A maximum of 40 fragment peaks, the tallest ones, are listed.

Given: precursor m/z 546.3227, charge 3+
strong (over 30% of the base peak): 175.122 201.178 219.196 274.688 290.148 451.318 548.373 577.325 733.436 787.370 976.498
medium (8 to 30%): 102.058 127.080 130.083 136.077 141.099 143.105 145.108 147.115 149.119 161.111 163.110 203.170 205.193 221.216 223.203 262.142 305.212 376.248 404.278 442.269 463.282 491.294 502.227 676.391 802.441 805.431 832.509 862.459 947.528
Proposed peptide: (+304.21)-ASNVEGNLPK(+304.21)
P(correct): 0.99
PTMs: an iTRAQ 8-plex tag on the N-terminus and an iTRAQ 8-plex tag on K10
Formula: C57[13C]14H121N19[15N]2O22
Share of listed intensity explained: 41%
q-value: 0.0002
Order taken from the database: none
Marked peaks: 548.373: y2; 451.318: y1; 577.325: b3; 976.498: b7; 274.688: y2++; 305.212: whole tag; 676.391: b4; 376.248: b1; 862.459: b6; 805.431: b5; 463.282: b2; 832.509: y5

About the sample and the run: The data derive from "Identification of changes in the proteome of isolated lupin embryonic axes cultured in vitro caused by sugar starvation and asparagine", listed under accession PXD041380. Species in the dataset: Lupinus albus and Lupinus mutabilis. The study asks how sugar starvation and asparagine feeding change the proteome of lupin embryonic axes, with a focus on lipid breakdown, peroxisomes and autophagy. Embryonic axes of white lupin and Andean lupin were isolated from imbibed seeds and cultured for 96 h in the dark on Heller medium with or without 60 mM sucrose, each with or without 35 mM asparagine. Proteins were compared by multiplexed iTRAQ labelling in three independent experiments. The sample: material: embryonic axes; time: 96 h in vitro culture; medium: Heller medium. The enzyme used for digestion was trypsin. The mass spectrometer used for acquisition was Q Exactive.